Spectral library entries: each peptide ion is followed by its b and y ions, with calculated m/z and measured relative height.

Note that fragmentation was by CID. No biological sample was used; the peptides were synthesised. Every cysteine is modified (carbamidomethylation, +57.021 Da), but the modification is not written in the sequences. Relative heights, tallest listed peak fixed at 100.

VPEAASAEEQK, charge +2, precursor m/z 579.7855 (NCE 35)
530.251:100 "y10 2+"
691.326:15 "y6"
962.443:15 "y9"
762.363:12 "y7"
833.400:12 "y8"
755.357:9 "b8"
884.400:8 "b9"
468.245:7 "b5"
404.214:6 "y3"
533.257:5 "y4"
604.294:5 "y5"
326.171:4 "b3"
397.208:4 "b4"
197.128:3 "b2"
555.277:3 "b6"
626.314:3 "b7"
1012.458:3 "b10"
1059.495:3 "y10"
417.204:2 "y8 2+"
481.725:1 "y9 2+"

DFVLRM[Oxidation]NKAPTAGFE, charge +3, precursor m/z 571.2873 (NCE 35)
782.901:100 "b14 2+"
725.380:60 "y13 2+"
709.366:44 "b13 2+"
546.287:19 "b9 2+"
621.288:16 "y6"
680.856:15 "b12 2+"
675.845:13 "y12 2+"
263.103:8 "b2"
510.768:8 "b8 2+"
645.337:8 "b11 2+"
295.129:6 "y2"
362.171:6 "b3"
619.303:6 "y11 2+"
692.325:6 "y7"
352.150:3 "y3"
475.255:3 "b4"
594.813:3 "b10 2+"
423.187:2 "y4"
631.356:2 "b5"

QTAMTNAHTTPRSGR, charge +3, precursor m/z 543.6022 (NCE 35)
491.762:100 "y9 2+"
599.308:78 "y11 2+"
700.347:67 "y13 2+"
750.870:56 "y14 2+"
387.714:44 "y7 2+"
456.244:44 "y8 2+"
664.828:44 "y12 2+"
548.784:33 "y10 2+"
337.191:22 "y6 2+"
529.240:11 "b10 2+"